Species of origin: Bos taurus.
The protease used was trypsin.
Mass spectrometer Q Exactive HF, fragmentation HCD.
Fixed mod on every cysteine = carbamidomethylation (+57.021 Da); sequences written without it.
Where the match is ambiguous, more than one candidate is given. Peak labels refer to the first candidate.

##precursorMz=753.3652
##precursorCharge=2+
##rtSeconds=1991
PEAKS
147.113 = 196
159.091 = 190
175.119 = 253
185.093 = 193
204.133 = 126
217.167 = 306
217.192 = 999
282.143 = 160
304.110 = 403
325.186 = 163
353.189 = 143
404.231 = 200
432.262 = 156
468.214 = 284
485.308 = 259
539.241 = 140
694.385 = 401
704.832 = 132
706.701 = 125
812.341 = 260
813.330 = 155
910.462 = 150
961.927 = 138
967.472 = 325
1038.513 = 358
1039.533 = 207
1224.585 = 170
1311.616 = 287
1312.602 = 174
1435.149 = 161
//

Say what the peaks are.
175.119 -> y1 +R; 432.262 -> y4 +GIS; 694.385 -> y6 +YV; 910.462 -> y8 +TD; 967.472 -> y9 +G; 1038.513 -> y10 +A; 1224.585 -> y12 +AD; 1311.616 -> y13 +S; 704.832 -> y14^2+ +P; 282.143 -> b3 +PPS; 468.214 -> b5 +AD; 539.241 -> b6 +A; 812.341 -> b9 +GTD; 185.093 -> internal-PS

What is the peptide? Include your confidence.
PPSADAGTDYVGISR
P(correct): 99%
Competing matches: none close

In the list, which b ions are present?
b3, b5, b6 and b9.

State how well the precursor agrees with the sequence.
Referenced to the computed m/z of 753.3652, the error is 0.0 ppm.

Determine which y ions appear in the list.
y1, y4, y6, y8, y9, y10, y12, y13 and y14.

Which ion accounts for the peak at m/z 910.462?
m/z 910.462 corresponds to y8, i.e. the last 8 residues (TDYVGISR), charge 1+.